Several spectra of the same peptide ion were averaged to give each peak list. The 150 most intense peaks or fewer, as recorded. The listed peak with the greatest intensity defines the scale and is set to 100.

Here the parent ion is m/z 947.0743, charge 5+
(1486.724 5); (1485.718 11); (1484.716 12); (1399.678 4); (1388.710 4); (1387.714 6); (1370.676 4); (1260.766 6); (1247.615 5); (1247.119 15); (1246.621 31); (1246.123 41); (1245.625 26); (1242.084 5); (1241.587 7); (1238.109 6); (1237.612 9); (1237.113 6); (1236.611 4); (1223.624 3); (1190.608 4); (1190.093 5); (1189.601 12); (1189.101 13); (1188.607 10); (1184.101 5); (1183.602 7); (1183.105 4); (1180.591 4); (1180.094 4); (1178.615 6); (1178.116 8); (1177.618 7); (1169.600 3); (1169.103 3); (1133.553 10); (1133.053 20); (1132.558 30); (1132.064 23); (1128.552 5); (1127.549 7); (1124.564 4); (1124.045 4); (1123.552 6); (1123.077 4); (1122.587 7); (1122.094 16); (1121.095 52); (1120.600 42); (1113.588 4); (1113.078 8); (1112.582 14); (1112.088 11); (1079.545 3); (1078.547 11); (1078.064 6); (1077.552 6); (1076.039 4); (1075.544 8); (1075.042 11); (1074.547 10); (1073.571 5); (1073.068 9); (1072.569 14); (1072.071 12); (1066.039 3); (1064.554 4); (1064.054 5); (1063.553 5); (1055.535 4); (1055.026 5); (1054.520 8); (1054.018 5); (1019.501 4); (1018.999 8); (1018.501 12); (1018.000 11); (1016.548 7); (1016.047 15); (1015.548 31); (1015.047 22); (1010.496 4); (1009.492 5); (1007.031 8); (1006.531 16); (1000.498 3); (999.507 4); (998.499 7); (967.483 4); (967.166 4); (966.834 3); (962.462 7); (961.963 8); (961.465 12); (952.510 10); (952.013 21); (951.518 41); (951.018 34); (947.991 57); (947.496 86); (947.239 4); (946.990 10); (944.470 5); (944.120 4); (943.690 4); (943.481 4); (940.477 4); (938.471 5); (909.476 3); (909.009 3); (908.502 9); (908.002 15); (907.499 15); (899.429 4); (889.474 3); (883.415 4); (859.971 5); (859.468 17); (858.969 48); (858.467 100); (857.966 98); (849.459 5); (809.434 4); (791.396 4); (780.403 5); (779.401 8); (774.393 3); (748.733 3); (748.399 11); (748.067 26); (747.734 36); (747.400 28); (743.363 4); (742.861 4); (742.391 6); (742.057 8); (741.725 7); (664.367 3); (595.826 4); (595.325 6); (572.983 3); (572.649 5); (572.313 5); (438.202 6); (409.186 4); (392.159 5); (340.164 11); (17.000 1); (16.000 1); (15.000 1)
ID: GVSFEIEHVEKDNPPQDLIDLN(+0.98)PN(+0.98)QSVPTLVDRELTLWESR (0.90)
Formula: C208H324N54O72
Bond coverage: 16 of 40
From protein: Stringent starvation protein A (sspA, P0ACA3)
Location: 33-73
Organism: Escherichia coli
Residues whose order the peaks leave open: G1-H8, K11-D12, P14-D17, N22-N24, T29-D32, R33-R41
Peak assignments:
ion	m/z
y9^2+	595.325
y13^2+	809.434
y14^2+	857.966
y14^3+	572.313
y15^2+	907.499
y16^2+	951.018
y17^2+	1015.047
b8	899.429
b9	998.499
b10	1127.549
b12	1370.676
b13	1484.716
b13^2+	742.861
b17^2+	961.465
b18^2+	1018.000
b19^2+	1074.547
b20^2+	1132.064
b21^2+	1188.607
b25^3+	944.470
y6-17	774.393
y14-17^2+	849.459
y17-17^2+	1006.531
y18-18^2+	1063.553
y19-18^2+	1112.088
b18-17^2+	1009.492
b19-17^2+	1066.039
b20-17^2+	1123.552
b21-17^2+	1180.094
b22-18^2+	1237.113
parent-18^5+	943.481
parent-17^5+	943.690
parent^4+	1183.602
int. PPQD	438.202
int. PPQDLI	664.367
y14^3+ isotope	572.649
y14^3+ 2nd isotope	572.983
y9^2+ isotope	595.826
b13^2+ isotope	743.363
y14^2+ isotope	858.467
y14^2+ 2nd isotope	858.969
y14^2+ 3rd isotope	859.468
y15^2+ isotope	908.002
y15^2+ 2nd isotope	908.502
y15^2+ 3rd isotope	909.009
y16^2+ isotope	951.518
y16^2+ 2nd isotope	952.013
y16^2+ 3rd isotope	952.510
b17^2+ isotope	961.963
b17^2+ 2nd isotope	962.462
b9 isotope	999.507
b9 2nd isotope	1000.498
y17-17^2+ isotope	1007.031
y17^2+ isotope	1015.548
y17^2+ 2nd isotope	1016.047
y17^2+ 3rd isotope	1016.548
b18^2+ isotope	1018.501
b18^2+ 2nd isotope	1018.999
b18^2+ 3rd isotope	1019.501
y18-18^2+ isotope	1064.054
y18-18^2+ 2nd isotope	1064.554
b19^2+ isotope	1075.042
b19^2+ 2nd isotope	1075.544
b19^2+ 3rd isotope	1076.039
y19-18^2+ isotope	1112.582
y19-18^2+ 2nd isotope	1113.078
y19-18^2+ 3rd isotope	1113.588
b20-17^2+ isotope	1124.045
b20-17^2+ 2nd isotope	1124.564
b10 isotope	1128.552
b20^2+ isotope	1132.558
b20^2+ 2nd isotope	1133.053
b20^2+ 3rd isotope	1133.553
b21-17^2+ isotope	1180.591
b21^2+ isotope	1189.101
b21^2+ 2nd isotope	1189.601
b21^2+ 3rd isotope	1190.093
b22-18^2+ isotope	1237.612
b22-18^2+ 2nd isotope	1238.109
b13 isotope	1485.718
b13 2nd isotope	1486.724

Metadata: The sample comes from Escherichia coli. Ion dissociation was performed by HCD.